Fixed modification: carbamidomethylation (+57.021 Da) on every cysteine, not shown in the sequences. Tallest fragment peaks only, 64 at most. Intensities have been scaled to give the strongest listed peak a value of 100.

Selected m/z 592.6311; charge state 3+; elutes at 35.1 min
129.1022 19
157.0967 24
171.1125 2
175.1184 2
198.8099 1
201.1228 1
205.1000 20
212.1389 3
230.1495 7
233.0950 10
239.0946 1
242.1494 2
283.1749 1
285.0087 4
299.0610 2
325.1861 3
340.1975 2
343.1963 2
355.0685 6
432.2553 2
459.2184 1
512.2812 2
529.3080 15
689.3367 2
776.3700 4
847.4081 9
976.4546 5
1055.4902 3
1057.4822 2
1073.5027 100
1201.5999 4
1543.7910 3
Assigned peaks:
- y1 +R, 175.1184
- y4 +GSI, 432.2553
- y5 +P, 529.3080
- y6 +C, 689.3367
- y7 +S, 776.3700
- y8 +A, 847.4081
- y9 +E, 976.4546
- y10 +P, 1073.5027
- y11 +K, 1201.5999
- y15, 1543.7910
- b2 +TM, 233.0950
- y5-NH3, 512.2812
- y10-H2O, 1055.4902
- a2, 205.1000
- internal LG, 171.1125
- internal SI, 201.1228
- internal TK-H2O, 212.1389
- internal TK, 230.1495
- internal LGA, 242.1494
- internal LGAT, 343.1963
Suggested sequence: TMLGATKPEASCPGSIR
How sure: 99%
Modified residues: only the fixed ones | Theoretical neutral mass: 1774.8706 Da | Precursor error: +0.5 ppm | Share of listed intensity explained: 75% | Bonds covered: 10 of 16 | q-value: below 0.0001 | Protein match: Nucleoside diphosphate kinase (Smp_092750, A0A3Q0KJ78) | Protein positions: 80-96 | Species: Schistosoma mansoni

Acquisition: Sample source (organism): Schistosoma mansoni. Sample details: material: esophageal fragment of adult worm; time: adult, 45 days after mouse infection. Enzyme used for proteolysis: trypsin. Recorded on Q Exactive HF.